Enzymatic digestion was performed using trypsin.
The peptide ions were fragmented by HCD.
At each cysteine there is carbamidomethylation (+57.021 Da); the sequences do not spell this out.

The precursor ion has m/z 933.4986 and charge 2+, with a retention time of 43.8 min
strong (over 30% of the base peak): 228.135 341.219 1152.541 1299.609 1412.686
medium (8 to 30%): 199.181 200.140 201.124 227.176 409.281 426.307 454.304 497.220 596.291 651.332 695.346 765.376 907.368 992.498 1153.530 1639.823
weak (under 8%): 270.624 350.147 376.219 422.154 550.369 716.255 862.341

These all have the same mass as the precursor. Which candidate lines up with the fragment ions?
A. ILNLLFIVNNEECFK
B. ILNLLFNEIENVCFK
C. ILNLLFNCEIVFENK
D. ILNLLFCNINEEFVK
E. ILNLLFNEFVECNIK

D fits best. Matched b and y fragment ions: 7 for A, 7 for B, 7 for C, 10 for D and 7 for E.

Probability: 99%
Ions assigned: 651.332: y5; 765.376: y6; 992.498: y8; 1152.541: y9; 1299.609: y10; 1412.686: y11; 1639.823: y13; 227.176: b2; 341.219: b3; 454.304: b4; 376.219: y3-NH3; 550.369: b5-NH3; 199.181: a2; 426.307: a4; 200.140: internal LN-CO; 228.135: internal LN